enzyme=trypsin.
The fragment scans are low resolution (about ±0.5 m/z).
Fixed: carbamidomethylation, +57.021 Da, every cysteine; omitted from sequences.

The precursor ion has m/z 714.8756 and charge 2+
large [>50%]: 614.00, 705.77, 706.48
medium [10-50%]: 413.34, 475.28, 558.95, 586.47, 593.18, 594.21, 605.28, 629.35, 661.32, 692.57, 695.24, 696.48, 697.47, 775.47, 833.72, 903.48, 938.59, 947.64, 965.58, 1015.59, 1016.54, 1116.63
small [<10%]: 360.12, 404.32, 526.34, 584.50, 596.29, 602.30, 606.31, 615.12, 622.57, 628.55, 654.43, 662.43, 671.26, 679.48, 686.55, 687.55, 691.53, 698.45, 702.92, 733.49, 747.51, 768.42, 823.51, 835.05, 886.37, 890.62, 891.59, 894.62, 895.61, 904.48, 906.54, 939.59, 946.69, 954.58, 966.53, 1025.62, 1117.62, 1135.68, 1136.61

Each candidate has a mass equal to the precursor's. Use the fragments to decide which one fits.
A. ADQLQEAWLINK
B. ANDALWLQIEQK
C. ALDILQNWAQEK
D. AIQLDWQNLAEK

Option C: ALDILQNWAQEK. b and y ion matches: 1 for A, 5 for B, 14 for C and 4 for D.

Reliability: very high, 99%
Ions assigned: y3 404.32, b4 413.34, y4 475.28, b5 526.34, y10-H2O^2+ 614.00, b6 654.43, y5 661.32, y11^2+ 679.48, prec-H2O^2+ 705.77, b7 768.42, y6 775.47, y7-NH3 886.37, y7 903.48, y7 iso1 904.48, b8 954.58, y8 1016.54, b9 1025.62, b10-H2O 1135.68